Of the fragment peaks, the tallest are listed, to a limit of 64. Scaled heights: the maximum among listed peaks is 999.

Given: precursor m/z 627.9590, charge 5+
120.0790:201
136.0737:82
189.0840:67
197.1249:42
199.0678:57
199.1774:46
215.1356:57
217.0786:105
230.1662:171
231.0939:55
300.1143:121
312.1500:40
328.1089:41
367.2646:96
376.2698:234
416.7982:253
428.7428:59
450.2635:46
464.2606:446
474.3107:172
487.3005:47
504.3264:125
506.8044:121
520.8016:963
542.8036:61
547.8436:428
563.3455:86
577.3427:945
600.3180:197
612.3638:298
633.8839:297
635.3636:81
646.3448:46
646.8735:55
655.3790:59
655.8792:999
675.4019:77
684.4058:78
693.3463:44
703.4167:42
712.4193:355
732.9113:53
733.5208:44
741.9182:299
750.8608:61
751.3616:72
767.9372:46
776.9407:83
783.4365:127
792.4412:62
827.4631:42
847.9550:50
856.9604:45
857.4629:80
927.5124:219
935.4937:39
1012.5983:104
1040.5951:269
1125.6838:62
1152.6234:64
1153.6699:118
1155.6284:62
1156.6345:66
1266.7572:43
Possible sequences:
1) [TMT6plex]-RMEPIAIIITDTEISEFDVK[TMT6plex]K[TMT6plex]: 99%
Precursor error: -9.0 ppm | Protein's organism: Mus musculus | Precursor neutral mass: 3134.759 Da | Order taken from the database: R1-E3, P4-I5
Annotation: immonium F 120.0790; int. TD-CO 189.0840; int. IT-H2O 197.1249; int. TD-H2O 199.0678; int. IT 215.1356; int. TD 217.0786; intact tag 230.1662; int. TE 231.0939; y2 2+ 367.2646; y1 376.2698; y3 2+ 416.7982; b5 2+ 428.7428; b6 2+ 464.2606; y4 2+ 474.3107; b7 2+ 520.8016; y5 2+ 547.8436; b8 2+ 577.3427; y6 2+ 612.3638; b9 2+ 633.8839; b3 646.3448; y7-H2O 2+ 646.8735; y7 2+ 655.8792; b10-H2O 2+ 675.4019; b10 2+ 684.4058; y8-H2O 2+ 703.4167; y8 2+ 712.4193; b11-H2O 2+ 732.9113; y2 733.5208; b11 2+ 741.9182; y9-H2O 2+ 767.9372; y9 2+ 776.9407; b12-H2O 2+ 783.4365; b12 2+ 792.4412; y10 2+ 827.4631; b13-H2O 2+ 847.9550; b13 2+ 856.9604; b13 2+ isotope 857.4629; b6 927.5124; y12 2+ 935.4937; a7 1012.5983; b7 1040.5951; a8 1125.6838; b8 1153.6699; b9 1266.7572

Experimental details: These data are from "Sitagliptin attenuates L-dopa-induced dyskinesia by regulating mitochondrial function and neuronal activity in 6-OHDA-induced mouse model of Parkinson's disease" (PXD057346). Sampled organism(s): Mus musculus. The sample: run type: fraction series; material: striatum; mixed conditions: vehicle + L-dopa and sitagliptin + L-dopa; fraction: fraction 07. The sample was digested using trypsin. Mass spectrometer: Orbitrap Exploris 240. Fragmentation method: HCD.